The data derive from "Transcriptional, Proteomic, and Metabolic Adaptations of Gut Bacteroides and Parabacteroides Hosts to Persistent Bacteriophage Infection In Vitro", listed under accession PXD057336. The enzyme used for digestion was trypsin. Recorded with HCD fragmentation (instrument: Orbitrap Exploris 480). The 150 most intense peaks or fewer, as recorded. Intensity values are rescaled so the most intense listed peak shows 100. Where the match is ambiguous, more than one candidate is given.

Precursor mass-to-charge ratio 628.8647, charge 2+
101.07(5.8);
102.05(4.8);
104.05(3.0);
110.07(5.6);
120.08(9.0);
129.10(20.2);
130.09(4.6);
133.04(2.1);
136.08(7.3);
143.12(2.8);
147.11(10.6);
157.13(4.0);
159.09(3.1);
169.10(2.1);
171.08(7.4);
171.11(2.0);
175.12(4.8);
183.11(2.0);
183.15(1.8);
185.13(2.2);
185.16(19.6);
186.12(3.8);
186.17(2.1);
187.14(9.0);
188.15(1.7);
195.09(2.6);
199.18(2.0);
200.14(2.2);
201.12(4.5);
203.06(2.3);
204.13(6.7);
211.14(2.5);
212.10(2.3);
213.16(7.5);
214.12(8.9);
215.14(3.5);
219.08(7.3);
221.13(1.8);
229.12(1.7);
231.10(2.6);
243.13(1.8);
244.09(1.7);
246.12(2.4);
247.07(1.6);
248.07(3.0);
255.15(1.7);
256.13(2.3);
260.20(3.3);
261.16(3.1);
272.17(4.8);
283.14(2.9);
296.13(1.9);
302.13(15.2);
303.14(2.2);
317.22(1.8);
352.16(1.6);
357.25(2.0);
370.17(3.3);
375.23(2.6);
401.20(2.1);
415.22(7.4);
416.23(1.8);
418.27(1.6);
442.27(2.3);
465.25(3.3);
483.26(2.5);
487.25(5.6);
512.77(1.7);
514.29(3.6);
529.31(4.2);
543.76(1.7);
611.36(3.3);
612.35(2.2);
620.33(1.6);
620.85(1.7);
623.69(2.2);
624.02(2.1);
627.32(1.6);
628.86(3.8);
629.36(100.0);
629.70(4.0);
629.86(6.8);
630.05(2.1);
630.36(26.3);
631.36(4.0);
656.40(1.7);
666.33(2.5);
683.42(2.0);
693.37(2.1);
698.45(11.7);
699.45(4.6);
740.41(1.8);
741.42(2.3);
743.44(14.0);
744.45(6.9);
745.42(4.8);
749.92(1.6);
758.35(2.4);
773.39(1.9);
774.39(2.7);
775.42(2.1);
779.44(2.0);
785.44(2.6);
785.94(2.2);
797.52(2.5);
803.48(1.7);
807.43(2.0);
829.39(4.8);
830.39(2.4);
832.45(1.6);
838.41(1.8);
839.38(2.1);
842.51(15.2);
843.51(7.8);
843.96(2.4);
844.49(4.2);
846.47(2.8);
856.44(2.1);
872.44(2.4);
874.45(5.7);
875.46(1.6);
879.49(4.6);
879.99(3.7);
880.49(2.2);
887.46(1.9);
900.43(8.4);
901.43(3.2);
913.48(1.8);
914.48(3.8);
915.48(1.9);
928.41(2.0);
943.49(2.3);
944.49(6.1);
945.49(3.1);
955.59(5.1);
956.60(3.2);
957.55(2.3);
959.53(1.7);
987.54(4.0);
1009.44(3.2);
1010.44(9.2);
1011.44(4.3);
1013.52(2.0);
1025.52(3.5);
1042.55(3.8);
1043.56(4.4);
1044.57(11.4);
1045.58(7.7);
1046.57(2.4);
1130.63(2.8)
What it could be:
* SDVIVITSGIPR: confident, 99%
Modifications: none
Calculated monoisotopic mass: 1255.7136 Da
Taxon: Bacteroides intestinalis
Termini: one end was not made by the enzyme
Ion assignments: y8 842.51, b3 302.13, y7 743.44, y8 isotope 843.51, b4 415.22, y7 isotope 744.45, y9 955.59, y1 175.12, y2 272.17, y5 529.31, b5 514.29, y9 isotope 956.60, y4 442.27, b2 203.06, y6-H2O 612.35, b3 isotope 303.14, y2-NH3 255.15